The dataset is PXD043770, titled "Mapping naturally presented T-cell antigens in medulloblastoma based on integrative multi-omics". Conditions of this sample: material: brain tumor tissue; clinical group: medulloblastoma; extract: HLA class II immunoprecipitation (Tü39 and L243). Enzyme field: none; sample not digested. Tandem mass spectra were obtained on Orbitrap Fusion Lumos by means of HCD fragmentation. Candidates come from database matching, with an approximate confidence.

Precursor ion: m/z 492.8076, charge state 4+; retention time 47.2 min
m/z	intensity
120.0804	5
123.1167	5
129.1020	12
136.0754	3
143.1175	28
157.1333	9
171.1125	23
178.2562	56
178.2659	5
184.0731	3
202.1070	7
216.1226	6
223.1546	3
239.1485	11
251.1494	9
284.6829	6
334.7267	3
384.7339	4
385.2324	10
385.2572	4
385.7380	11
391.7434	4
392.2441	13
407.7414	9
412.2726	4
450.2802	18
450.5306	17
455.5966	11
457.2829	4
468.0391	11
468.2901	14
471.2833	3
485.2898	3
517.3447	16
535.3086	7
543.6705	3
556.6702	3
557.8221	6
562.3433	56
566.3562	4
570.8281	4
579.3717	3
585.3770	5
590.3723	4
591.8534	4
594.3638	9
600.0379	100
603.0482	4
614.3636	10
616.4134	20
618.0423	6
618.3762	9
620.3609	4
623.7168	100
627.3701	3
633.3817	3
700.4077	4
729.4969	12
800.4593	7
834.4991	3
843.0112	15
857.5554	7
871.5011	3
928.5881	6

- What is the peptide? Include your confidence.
  VAIGQKRSTVAQLVKRLT
How sure: 99%

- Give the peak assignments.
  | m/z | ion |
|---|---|
| 143.1175 | a2 |
| 171.1125 | b2 |
| 450.2802 | y16^4+ |
| 450.5306 | y16^4+ iso1 |
| 468.0391 | y17^4+ |
| 468.2901 | y17^4+ iso1 |
| 471.2833 | b9^2+ |
| 517.3447 | y4 |
| 562.3433 | y15^3+ |
| 600.0379 | y16^3+ |
| 616.4134 | y5 |
| 620.3609 | b12^2+ |
| 623.7168 | y17^3+ |
| 729.4969 | y6 |
| 834.4991 | y15-NH3^2+ |
| 843.0112 | y15^2+ |
| 857.5554 | y7 |
| 928.5881 | y8 |